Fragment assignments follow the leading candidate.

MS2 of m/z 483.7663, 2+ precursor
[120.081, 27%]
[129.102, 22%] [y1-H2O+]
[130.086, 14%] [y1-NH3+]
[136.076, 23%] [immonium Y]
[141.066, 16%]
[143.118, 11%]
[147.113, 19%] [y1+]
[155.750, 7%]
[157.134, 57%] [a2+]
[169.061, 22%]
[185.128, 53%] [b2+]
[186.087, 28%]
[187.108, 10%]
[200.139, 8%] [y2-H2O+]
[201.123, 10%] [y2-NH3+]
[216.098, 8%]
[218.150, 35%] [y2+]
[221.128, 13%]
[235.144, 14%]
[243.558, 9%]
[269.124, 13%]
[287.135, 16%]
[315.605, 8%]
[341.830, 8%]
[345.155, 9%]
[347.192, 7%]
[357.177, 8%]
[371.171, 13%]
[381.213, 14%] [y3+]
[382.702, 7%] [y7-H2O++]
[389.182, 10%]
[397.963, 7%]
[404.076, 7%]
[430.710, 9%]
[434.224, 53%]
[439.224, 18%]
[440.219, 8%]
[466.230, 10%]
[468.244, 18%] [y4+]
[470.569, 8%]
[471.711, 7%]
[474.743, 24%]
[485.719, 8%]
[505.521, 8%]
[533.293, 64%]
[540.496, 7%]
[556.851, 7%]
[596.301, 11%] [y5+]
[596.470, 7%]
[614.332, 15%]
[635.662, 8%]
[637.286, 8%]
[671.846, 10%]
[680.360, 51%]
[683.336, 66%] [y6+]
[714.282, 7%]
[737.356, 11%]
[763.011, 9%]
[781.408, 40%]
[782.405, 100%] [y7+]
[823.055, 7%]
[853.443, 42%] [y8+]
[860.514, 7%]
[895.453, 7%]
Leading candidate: LAVSQSYAK
Match probability: 0.99
Precursor error: -0.2 ppm | Bond coverage: 8 of 8 | Protein match: Aspartate aminotransferase (CHLRE_06g257950v5, A0A2K3DMH6) | Taxon: Chlamydomonas reinhardtii | Order not fixed by the main ion series: none

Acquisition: Taxonomy: Chlamydomonas reinhardtii. Sample conditions: material: soluble secretome of mating gametes; extract: SDS-PAGE gel slice, tryptic digest. Digestion of the proteins employed trypsin. These spectra were measured on Orbitrap Fusion.